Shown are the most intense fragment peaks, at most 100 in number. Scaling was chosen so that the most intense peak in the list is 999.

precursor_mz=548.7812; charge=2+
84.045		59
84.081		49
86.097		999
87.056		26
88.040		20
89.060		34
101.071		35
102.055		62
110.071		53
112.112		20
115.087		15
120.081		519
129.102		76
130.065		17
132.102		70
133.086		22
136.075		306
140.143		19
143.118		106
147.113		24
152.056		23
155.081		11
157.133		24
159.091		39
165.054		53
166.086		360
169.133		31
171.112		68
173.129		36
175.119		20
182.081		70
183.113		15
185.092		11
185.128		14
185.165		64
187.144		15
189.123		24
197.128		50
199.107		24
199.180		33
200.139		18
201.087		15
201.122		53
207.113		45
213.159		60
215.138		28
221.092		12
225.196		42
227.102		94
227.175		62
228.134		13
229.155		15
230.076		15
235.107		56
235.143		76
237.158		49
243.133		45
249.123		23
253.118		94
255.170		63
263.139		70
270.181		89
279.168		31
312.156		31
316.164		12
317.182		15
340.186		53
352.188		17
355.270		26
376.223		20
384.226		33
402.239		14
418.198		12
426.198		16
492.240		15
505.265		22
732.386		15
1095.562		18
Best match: YVLEPEISF [95%]
Elemental formula: C53H77N9O16
Precursor mass error: -0.9 ppm
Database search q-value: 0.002
Protein's organism: Mus musculus
Termini: one end was not made by the enzyme
Interpreted peaks: [(166.086, "y1"), (253.118, "y2"), (263.139, "b2"), (376.223, "b3"), (505.265, "b4"), (235.107, "y2-H2O"), (235.143, "a2"), (173.129, "internal IS-CO"), (183.113, "internal IS-H2O"), (185.165, "internal VL-CO"), (199.107, "internal EP-CO"), (201.122, "internal IS"), (213.159, "internal VL"), (215.138, "internal LE-CO"), (227.102, "internal EP"), (243.133, "internal LE"), (340.186, "internal LEP"), (84.045, "imm(E-H2O)"), (86.097, "imm(L/I)"), (102.055, "imm(E)"), (120.081, "imm(F)"), (136.075, "imm(Y)")]

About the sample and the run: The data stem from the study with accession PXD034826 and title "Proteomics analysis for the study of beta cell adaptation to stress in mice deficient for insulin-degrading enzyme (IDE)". Sampled organism(s): Mus musculus. Experimental condition: strain: NOD; material: pancreatic islets. The enzyme used for digestion was trypsin. What were the spectra measured on? timsTOF. Fragment m/z values are singly charged equivalents where a charge could be assigned, and as recorded otherwise.